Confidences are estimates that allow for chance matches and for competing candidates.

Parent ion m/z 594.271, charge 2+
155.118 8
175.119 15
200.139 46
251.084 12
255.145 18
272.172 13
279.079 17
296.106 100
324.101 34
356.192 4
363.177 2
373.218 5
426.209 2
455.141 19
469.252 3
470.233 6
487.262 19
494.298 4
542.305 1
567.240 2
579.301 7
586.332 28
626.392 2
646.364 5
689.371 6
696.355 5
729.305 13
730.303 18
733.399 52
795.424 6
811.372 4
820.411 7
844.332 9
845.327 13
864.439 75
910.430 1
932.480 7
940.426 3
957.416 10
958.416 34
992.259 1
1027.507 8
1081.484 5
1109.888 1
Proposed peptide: C(+57.02)YMFVNTPR (prob. 99%)
Formula: C52H78N14O14S2
Calculated monoisotopic mass: 1186.5263 Da
Explained intensity: 62%
Cleavages seen: 8 of 8
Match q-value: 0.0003
Neutral mass: 1186.527 Da
Interpreted peaks:
175.119 → y1
255.145 → y2-NH3
272.172 → y2
296.106 → a2
324.101 → b2
356.192 → y3-NH3
373.218 → y3
455.141 → b3
469.252 → y4-H2O
470.233 → y4-NH3
487.262 → y4
586.332 → y5
733.399 → y6
864.439 → y7
1027.507 → y8

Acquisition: Species of origin: Salmo salar. Conditions of this sample: material: blood plasma. enzyme=trypsin. Instrument: Q Exactive.